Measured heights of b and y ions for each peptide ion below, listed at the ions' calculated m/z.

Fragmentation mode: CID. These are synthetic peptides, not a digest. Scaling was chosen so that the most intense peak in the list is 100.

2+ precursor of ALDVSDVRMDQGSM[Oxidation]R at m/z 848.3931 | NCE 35
300.155;2 <b3>
322.154;3 <y2>
466.208;2 <y4>
498.721;2 <y8^2+>
548.255;74 <y9^2+>
594.266;42 <y5>
601.283;3 <b6>
605.769;1 <y10^2+>
649.285;2 <y11^2+>
698.819;70 <y12^2+>
700.351;5 <b7>
709.293;2 <y6>
756.333;6 <y13^2+>
812.875;2 <y14^2+>
840.334;3 <y7>
856.452;3 <b8>
987.493;2 <b9>
1095.503;4 <y9>
1102.520;100 <b10>
1230.578;3 <b11>
1521.667;3 <b14>

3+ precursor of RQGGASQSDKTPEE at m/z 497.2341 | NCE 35
148.060;4 <y1>
279.143;3 <b6^2+>
343.172;13 <b7^2+>
374.156;15 <y3>
386.688;16 <b8^2+>
403.182;10 <y7^2+>
444.202;6 <b9^2+>
467.212;6 <y8^2+>
470.247;10 <b5>
475.203;4 <y4>
508.249;4 <b10^2+>
510.728;2 <y9^2+>
557.279;7 <b6>
558.773;27 <b11^2+>
603.298;6 <y5>
607.300;2 <b12^2+>
671.821;100 <b13^2+>
685.338;7 <b7>
718.325;16 <y6>
805.357;21 <y7>

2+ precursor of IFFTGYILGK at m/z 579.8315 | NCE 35
204.134;3 <y2>
261.160;26 <b2>
317.218;3 <y3>
408.228;7 <b3>
430.302;3 <y4>
449.755;5 <y8^2+>
509.276;8 <b4>
523.289;3 <y9^2+>
566.297;2 <b5>
593.366;4 <y5>
650.387;20 <y6>
729.361;2 <b6>
751.435;24 <y7>
842.445;3 <b7>
898.503;100 <y8>
955.529;6 <b8>
1012.550;1 <b9>
1045.572;6 <y9>

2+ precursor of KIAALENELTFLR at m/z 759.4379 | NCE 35
242.186;3 <b2>
288.203;5 <y2>
313.223;4 <b3>
384.261;6 <b4>
435.271;15 <y3>
497.345;15 <b5>
536.319;26 <y4>
567.811;2 <y9^2+>
603.330;1 <y10^2+>
626.387;14 <b6>
638.848;1 <y11^2+>
649.403;27 <y5>
695.390;6 <y12^2+>
740.430;5 <b7>
778.446;15 <y6>
869.473;9 <b8>
892.489;57 <y7>
982.557;12 <b9>
1021.531;85 <y8>
1083.604;10 <b10>
1134.615;56 <y9>
1205.652;40 <y10>
1230.673;5 <b11>
1276.690;100 <y11>
1343.757;9 <b12>
1389.774;24 <y12>

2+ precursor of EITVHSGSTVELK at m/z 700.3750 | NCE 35
243.134;9 <b2>
260.197;18 <y2>
344.182;9 <b3>
389.239;14 <y3>
410.724;9 <y8^2+>
456.725;14 <b9^2+>
479.254;41 <y9^2+>
488.308;5 <y4>
506.259;9 <b10^2+>
528.788;55 <y10^2+>
570.780;9 <b11^2+>
579.312;95 <y11^2+>
580.309;32 <b5>
589.356;18 <y5>
627.322;23 <b12^2+>
635.854;32 <y12^2+>
667.341;23 <b6>
676.388;9 <y6>
733.409;32 <y7>
811.394;9 <b8>
820.441;68 <y8>
912.442;5 <b9>
957.500;100 <y9>
1011.511;18 <b10>
1056.568;41 <y10>
1140.553;36 <b11>
1157.616;18 <y11>
1253.637;27 <b12>
1270.700;18 <y12>

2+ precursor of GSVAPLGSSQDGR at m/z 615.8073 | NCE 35
232.140;3 <y2>
244.129;13 <b3>
315.166;19 <b4>
347.167;3 <y3>
412.219;2 <b5>
458.728;60 <y9^2+>
475.226;3 <y4>
494.246;30 <y10^2+>
525.303;11 <b6>
543.781;6 <y11^2+>
562.258;17 <y5>
582.325;6 <b7>
587.297;3 <y12^2+>
649.290;8 <y6>
669.357;3 <b8>
706.311;20 <y7>
756.389;3 <b9>
819.396;5 <y8>
884.447;3 <b10>
916.448;100 <y9>
987.485;8 <y10>
999.474;4 <b11>

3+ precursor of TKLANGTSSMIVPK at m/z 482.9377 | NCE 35
147.113;4 <y1>
172.121;1 <y3^2+>
228.663;6 <y4^2+>
230.150;3 <b2>
244.166;57 <y2>
264.661;2 <b5^2+>
293.171;3 <b6^2+>
294.183;12 <y5^2+>
337.699;22 <y6^2+>
343.234;66 <y3>
381.215;39 <y7^2+>
387.211;12 <b8^2+>
414.271;16 <b4>
430.727;20 <b9^2+>
431.739;13 <y8^2+>
456.318;100 <y4>
460.250;11 <y9^2+>
496.247;11 <b10^2+>
517.271;7 <y10^2+>
528.314;10 <b5>
552.790;45 <y11^2+>
585.336;26 <b6>
587.359;38 <y5>
602.324;92 <b12^2+>
609.332;62 <y12^2+>
650.850;11 <b13^2+>
673.379;3 <y13^2+>
674.391;47 <y6>
686.383;24 <b7>
761.423;15 <y7>
773.415;7 <b8>
860.447;5 <b9>
991.488;2 <b10>
1104.572;1 <y11>

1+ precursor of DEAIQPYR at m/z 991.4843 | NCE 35
316.114;2 <b3>
429.198;1 <b4>
435.235;4 <y3>
676.378;2 <y5>
747.415;38 <y6>
876.457;100 <y7>